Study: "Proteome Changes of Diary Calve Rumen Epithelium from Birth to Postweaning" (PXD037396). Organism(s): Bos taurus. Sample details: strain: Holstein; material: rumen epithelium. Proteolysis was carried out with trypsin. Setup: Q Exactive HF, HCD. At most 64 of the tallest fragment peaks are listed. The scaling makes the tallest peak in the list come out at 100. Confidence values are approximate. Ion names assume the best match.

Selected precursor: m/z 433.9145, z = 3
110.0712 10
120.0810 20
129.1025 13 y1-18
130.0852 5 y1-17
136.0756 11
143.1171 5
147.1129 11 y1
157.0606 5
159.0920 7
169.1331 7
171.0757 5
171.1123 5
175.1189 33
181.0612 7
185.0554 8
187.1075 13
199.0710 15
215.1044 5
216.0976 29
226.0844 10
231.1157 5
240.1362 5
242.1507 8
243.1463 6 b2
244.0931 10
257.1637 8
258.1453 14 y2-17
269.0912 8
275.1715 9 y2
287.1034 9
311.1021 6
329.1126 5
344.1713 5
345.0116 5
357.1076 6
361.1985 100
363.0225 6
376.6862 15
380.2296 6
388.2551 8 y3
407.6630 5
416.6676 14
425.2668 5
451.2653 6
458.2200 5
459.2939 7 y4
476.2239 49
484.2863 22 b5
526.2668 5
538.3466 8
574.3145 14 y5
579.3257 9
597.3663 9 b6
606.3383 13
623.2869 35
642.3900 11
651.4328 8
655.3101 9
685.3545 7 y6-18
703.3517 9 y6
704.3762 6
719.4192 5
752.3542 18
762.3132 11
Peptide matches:
- NKLAGLEDALQK 99%
Monoisotopic mass: 1298.7194 Da
Precursor error: +1.7 ppm
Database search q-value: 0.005
Precursor neutral mass: 1298.722 Da
Order not fixed by the main ion series: N1-K2, L3-G5